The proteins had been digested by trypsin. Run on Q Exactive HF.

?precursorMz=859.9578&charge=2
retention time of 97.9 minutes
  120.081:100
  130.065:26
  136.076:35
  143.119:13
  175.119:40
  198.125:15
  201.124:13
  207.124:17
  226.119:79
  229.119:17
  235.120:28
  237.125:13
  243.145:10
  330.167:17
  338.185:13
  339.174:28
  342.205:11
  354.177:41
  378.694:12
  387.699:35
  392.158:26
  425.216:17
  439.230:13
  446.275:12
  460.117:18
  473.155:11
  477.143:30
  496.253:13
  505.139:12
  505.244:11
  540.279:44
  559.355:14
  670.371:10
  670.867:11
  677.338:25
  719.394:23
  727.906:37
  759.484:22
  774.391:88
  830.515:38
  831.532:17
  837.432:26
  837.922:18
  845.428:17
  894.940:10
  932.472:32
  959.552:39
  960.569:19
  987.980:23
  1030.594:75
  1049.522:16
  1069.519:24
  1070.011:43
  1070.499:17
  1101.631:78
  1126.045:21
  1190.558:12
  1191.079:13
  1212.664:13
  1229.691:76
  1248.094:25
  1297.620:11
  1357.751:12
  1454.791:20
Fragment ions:
  136.076 imm(Y)
  175.119 y_1
  237.125 a_2
  354.177 int. PQQ
  425.216 int. PQQA
  446.275 y_4
  496.253 int. PQQAA
  559.355 y_5
  670.371 y_13-H2O^2
  670.867 y_13-NH3^2
  719.394 y_14-NH3^2
  727.906 y_14^2
  759.484 y_7
  830.515 y_8
  959.552 y_9
  1030.594 y_10
  1101.631 y_11
  1212.664 y_12-NH3
  1229.691 y_12
  1357.751 y_13
  1454.791 y_14
Leading candidate: YTPQQAAEATVLALSR
Match confidence: high, 99%
Error: +0.7 ppm
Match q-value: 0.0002
Precursor neutral mass: 1717.901 Da
Order not shown by the fragments: Y1-T2, T10-V11, A13-S15